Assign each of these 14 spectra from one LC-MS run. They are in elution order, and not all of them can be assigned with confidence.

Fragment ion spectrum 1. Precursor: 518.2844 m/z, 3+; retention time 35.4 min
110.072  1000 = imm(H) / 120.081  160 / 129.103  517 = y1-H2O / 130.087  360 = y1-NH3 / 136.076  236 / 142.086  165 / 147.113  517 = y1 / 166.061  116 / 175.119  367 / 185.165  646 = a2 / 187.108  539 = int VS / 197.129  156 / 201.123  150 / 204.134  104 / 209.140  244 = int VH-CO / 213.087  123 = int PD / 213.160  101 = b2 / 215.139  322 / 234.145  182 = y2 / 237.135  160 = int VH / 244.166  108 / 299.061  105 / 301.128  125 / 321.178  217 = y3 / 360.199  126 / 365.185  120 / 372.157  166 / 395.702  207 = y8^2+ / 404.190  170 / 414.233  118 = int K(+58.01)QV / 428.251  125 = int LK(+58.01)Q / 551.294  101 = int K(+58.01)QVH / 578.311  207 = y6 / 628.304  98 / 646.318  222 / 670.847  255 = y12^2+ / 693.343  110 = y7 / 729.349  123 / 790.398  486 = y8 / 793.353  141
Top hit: VLK(+58.01)QVHPDTGVSSK
Posterior probability: 70%

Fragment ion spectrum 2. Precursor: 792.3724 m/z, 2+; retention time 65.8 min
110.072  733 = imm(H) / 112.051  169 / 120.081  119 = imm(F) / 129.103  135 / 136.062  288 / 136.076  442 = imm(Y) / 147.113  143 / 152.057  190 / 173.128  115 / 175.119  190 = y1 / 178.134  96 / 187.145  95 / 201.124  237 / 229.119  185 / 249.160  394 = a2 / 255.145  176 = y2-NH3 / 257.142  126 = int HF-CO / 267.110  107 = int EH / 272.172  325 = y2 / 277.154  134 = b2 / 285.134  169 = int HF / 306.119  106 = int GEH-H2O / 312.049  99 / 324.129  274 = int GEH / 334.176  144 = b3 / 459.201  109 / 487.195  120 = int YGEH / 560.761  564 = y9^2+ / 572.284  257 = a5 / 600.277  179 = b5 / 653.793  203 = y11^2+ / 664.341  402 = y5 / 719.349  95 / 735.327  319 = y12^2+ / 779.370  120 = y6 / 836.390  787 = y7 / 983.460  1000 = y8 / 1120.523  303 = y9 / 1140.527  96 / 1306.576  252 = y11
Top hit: IYGEHFGDTYQPR selected as M+1
Posterior probability: 99%

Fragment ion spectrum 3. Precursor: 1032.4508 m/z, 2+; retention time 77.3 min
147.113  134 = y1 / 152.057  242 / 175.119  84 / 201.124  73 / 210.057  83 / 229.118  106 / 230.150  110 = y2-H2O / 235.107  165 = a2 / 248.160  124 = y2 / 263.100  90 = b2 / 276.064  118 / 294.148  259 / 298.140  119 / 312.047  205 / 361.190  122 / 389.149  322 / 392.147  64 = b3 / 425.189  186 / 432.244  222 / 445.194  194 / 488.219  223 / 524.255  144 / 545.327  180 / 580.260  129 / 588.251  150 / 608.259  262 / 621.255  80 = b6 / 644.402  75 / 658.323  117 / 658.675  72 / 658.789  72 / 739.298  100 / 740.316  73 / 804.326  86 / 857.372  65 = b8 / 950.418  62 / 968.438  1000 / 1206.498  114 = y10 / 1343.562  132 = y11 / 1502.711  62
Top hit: DFETGAVHNIENEDDETK selected as M+1
Posterior probability: 90%

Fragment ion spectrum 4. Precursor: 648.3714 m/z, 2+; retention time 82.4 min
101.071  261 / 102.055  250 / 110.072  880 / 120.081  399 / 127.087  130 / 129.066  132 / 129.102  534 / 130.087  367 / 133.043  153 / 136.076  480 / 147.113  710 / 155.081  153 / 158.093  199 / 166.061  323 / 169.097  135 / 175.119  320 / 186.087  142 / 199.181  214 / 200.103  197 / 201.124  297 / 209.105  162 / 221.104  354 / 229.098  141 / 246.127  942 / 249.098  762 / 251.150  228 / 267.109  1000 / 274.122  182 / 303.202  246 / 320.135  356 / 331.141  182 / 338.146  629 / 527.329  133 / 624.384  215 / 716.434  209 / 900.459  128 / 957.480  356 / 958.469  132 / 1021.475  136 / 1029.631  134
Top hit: no confident match

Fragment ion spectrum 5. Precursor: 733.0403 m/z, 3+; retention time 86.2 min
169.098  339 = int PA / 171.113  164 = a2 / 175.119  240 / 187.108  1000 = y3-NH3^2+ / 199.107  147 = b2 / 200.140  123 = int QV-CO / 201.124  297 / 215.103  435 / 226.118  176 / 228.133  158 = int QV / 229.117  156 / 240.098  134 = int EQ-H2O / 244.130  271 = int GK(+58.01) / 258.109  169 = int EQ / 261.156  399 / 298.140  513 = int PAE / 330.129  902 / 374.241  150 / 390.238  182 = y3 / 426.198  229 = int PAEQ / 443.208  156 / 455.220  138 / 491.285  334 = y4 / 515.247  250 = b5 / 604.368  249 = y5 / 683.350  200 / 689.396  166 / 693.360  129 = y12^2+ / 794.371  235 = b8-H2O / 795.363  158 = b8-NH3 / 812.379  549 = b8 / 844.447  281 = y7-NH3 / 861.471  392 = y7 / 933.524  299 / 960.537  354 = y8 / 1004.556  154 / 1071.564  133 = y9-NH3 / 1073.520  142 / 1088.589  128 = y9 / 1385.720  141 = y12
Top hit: TPTNTPAEPAEQVQEITGK(+58.01)K
Posterior probability: 30%
Competing matches: TPTNTPAEPAEQVQEITGKK(+58.01), 10%
The site of the modification is ambiguous.

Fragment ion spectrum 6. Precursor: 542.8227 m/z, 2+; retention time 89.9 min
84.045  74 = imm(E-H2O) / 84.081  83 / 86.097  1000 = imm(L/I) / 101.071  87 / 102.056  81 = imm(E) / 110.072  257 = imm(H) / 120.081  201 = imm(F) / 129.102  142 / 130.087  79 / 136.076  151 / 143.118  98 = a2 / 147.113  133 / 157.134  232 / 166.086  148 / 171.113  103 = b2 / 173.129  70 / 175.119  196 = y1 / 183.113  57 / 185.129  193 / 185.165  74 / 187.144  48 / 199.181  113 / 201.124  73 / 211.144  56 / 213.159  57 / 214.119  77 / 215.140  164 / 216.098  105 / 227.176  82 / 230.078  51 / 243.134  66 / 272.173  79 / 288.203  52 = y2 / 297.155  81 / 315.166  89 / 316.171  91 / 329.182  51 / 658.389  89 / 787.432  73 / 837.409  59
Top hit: AVVFLEHIR selected as M+1
Posterior probability: 20%
Competing matches: TLGSANLPLAK, 20%
The evidence is split between these peptides.

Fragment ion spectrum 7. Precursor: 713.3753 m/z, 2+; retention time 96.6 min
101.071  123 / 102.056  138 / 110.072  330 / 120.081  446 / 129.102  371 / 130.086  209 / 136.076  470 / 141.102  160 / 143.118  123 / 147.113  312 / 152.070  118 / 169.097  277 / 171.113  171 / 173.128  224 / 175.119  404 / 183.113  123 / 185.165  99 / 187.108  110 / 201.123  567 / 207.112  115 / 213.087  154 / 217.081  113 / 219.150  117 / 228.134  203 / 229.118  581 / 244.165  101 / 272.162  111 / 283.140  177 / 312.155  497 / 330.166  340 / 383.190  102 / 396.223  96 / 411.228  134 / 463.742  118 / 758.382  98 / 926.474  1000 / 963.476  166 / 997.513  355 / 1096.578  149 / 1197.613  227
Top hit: unassigned

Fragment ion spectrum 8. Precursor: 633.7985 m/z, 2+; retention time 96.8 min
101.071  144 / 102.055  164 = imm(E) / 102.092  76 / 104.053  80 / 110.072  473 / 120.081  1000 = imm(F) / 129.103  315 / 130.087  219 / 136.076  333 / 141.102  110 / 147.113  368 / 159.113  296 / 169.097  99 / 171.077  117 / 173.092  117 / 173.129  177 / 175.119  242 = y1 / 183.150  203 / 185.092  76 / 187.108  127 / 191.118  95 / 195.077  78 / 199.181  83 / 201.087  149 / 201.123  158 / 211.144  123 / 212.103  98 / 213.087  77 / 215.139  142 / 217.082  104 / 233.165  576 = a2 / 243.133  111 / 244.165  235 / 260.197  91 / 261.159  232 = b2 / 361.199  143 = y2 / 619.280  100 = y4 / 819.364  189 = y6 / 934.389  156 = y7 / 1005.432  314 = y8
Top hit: LFADAEEEWR selected as M+1
Posterior probability: 99%

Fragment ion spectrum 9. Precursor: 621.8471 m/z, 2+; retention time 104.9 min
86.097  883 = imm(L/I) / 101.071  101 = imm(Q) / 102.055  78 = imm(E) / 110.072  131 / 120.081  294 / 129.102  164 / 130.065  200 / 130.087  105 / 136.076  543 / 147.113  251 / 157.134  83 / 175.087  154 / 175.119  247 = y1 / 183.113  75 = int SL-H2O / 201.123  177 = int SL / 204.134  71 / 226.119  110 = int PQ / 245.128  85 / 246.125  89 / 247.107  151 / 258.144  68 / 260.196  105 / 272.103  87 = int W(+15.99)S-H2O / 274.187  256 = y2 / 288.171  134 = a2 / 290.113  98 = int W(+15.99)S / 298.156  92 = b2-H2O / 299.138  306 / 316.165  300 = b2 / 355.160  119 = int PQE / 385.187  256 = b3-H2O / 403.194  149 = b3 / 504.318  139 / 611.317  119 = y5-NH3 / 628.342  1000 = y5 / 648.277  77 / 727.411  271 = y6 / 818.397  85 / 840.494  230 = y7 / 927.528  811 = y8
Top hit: LW(+15.99)SLVPQEVR
Posterior probability: 70%

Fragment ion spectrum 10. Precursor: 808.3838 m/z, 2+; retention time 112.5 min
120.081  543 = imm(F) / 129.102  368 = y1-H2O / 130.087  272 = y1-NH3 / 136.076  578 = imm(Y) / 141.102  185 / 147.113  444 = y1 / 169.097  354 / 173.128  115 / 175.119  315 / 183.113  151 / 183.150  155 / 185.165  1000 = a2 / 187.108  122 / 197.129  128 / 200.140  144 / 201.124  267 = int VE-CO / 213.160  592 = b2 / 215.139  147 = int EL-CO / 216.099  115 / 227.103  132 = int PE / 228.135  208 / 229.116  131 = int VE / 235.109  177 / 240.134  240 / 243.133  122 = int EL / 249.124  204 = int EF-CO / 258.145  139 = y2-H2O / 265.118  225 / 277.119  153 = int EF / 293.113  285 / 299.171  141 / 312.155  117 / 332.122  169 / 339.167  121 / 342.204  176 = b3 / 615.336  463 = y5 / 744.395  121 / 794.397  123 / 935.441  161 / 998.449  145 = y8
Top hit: LVEFEGM(+31.99)YPELEK
Posterior probability: 40%

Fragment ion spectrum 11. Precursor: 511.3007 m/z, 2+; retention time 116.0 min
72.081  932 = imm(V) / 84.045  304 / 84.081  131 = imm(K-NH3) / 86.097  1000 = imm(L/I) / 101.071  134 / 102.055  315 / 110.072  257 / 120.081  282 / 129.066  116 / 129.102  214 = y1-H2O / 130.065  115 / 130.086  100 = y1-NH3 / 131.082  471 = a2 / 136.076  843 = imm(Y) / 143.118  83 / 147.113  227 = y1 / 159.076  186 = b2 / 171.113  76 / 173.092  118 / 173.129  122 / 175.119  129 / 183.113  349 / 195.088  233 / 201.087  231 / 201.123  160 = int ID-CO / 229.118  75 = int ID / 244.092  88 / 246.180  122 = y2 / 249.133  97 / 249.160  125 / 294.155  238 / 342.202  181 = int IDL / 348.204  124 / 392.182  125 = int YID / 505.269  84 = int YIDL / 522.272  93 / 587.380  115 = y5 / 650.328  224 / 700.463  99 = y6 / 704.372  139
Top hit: SAYIDLIVK
Posterior probability: 85%

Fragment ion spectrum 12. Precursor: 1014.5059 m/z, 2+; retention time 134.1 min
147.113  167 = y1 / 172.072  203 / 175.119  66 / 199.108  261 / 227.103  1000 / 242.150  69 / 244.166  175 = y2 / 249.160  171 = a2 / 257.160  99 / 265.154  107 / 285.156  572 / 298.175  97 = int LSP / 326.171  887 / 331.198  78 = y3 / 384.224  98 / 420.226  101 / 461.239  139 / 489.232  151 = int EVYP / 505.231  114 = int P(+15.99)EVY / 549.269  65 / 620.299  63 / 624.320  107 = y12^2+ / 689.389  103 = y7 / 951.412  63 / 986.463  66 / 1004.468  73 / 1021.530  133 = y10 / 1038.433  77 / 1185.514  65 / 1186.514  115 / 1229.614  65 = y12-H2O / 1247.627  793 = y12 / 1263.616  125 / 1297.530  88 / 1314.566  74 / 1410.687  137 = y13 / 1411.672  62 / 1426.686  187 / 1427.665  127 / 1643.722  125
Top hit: YLP(+15.99)EVYPEGFQGTSLSPK
Posterior probability: 35%

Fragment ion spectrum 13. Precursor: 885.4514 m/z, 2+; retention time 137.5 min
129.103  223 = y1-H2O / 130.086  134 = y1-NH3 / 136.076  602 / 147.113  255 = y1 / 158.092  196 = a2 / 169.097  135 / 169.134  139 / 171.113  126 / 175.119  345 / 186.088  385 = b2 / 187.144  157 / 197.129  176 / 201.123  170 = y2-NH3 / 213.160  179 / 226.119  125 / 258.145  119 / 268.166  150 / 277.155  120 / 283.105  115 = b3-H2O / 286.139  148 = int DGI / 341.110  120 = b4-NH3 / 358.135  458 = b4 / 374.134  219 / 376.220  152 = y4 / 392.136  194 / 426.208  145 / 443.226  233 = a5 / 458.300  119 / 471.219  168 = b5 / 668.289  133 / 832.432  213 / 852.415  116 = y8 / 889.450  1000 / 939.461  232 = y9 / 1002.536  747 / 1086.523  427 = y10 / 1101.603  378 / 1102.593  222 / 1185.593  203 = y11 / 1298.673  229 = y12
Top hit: NADGILVFSTNNFASAK selected as M+1
Posterior probability: 99%

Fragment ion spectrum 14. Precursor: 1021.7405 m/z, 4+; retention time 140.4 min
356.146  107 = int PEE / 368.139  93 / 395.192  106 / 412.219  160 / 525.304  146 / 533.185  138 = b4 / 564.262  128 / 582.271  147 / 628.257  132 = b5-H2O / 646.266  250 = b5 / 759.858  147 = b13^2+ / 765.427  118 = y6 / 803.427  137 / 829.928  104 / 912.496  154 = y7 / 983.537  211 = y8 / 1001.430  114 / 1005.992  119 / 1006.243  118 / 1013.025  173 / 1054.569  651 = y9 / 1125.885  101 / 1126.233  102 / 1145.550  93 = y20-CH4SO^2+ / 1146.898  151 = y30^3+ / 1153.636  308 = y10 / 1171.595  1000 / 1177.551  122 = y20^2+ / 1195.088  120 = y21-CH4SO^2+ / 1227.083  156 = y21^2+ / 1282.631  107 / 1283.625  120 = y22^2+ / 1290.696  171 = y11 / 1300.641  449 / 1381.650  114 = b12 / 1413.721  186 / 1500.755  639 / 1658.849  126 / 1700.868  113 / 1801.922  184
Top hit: M(+31.99)MHTIPEEPVLAHIVSQM(+15.99)ENESNQHVAAFTYNVLR
Posterior probability: 25%
Competing matches: MM(+31.99)HTIPEEPVLAHIVSQM(+15.99)ENESNQHVAAFTYNVLR, 10%
The site of the modification is ambiguous.

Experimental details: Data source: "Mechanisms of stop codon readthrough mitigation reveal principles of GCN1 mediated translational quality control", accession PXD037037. Species listed for the study: Caenorhabditis elegans and Homo sapiens. The study examines how metazoan cells clear proteins made by stop codon readthrough into the 3′UTR, involving the BAG6 chaperone complex and the ribosome collision sensor GCN1. Proteomics covers affinity pull-downs (GFP-Trap interactome and mRNA pull-down of a YFP reporter) from C. elegans and samples from human HEK293 cells. The proteins were cleaved with trypsin. Tandem mass spectra were obtained on Q Exactive HF by means of HCD fragmentation.